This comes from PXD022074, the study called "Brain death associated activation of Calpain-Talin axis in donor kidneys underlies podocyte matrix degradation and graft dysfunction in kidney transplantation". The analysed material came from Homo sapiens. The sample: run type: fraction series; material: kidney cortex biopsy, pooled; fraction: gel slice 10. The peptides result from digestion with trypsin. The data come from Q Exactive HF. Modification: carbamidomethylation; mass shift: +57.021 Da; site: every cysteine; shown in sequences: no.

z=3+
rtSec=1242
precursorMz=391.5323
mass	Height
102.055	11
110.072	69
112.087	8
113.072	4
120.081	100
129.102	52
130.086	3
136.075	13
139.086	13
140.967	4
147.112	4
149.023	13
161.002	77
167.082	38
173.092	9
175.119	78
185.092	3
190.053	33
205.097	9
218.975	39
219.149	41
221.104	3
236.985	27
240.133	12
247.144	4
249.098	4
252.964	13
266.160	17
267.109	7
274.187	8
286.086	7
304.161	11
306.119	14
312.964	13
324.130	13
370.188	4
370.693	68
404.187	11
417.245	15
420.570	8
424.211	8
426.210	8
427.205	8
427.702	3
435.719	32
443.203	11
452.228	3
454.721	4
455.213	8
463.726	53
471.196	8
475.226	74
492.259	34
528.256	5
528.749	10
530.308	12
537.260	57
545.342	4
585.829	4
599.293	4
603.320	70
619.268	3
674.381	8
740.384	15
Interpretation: VFGEHKANDR (prob. 99%)
Formula: C50H77N17O16 | Cleavages seen: 7 of 9 | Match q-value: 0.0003 | From protein: Methylmalonyl-CoA mutase, mitochondrial (MMUT, P22033) | Species: Homo sapiens | Neutral mass: 1171.575 Da | Order not fixed by the main ion series: G3-E4, N8-D9
Explained peaks: 102.055 (E immonium) | 110.072 (H immonium) | 112.087 (R-NH3 immonium) | 120.081 (F immonium) | 175.119 (y_1) | 205.097 (int FG) | 219.149 (a_2) | 247.144 (b_2) | 249.098 (int EH-H2O) | 266.160 (int HK) | 267.109 (int EH) | 306.119 (int GEH-H2O) | 324.130 (int GEH) | 370.693 (y_6 2+) | 404.187 (y_3) | 426.210 (y_7-H2O 2+) | 452.228 (int GEHK) | 454.721 (y_8-H2O 2+) | 455.213 (y_8-NH3 2+) | 463.726 (y_8 2+) | 471.196 (int FGEH) | 475.226 (y_4) | 528.256 (y_9-H2O 2+) | 528.749 (y_9-NH3 2+) | 537.260 (y_9 2+) | 603.320 (y_5) | 740.384 (y_6)